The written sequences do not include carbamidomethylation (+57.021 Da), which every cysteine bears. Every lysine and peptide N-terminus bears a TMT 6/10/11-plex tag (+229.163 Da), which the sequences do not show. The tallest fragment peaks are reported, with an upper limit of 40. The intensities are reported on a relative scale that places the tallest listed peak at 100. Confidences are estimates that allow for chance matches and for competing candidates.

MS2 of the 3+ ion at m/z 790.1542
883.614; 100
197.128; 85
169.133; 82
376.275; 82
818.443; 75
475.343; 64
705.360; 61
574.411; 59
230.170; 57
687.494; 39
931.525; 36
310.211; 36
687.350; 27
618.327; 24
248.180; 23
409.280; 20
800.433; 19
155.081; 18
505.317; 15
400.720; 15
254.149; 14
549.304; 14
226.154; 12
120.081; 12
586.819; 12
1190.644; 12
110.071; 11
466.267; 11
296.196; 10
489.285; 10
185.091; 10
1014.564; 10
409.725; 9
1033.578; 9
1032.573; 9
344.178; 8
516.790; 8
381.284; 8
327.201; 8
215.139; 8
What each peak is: 155.081 (internal-GP), 169.133 (internal-PV-CO), 197.128 (internal-PV), 215.139 (internal-LT), 230.170 (tag ion), 254.149 (internal-GPV), 296.196 (internal-PVV), 310.211 (internal-PVI), 376.275 (y1), 409.280 (internal-VPVI), 475.343 (y2), 489.285 (b3), 574.411 (y3), 618.327 (b4), 687.350 (b5-H2O), 687.494 (y4), 705.360 (b5), 800.433 (b6-H2O), 818.443 (b6), 883.614 (y6), 931.525 (b7), 1014.564 (b8-H2O), 1032.573 (b8), 1033.578 (b8 isotope), 1190.644 (b10)
Hits:
* TSAESILTTGPVVPVIVVK [0.99]
Modifications: only the fixed ones; Explained intensity: 85%; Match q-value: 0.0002

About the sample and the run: The enzyme used for digestion was trypsin.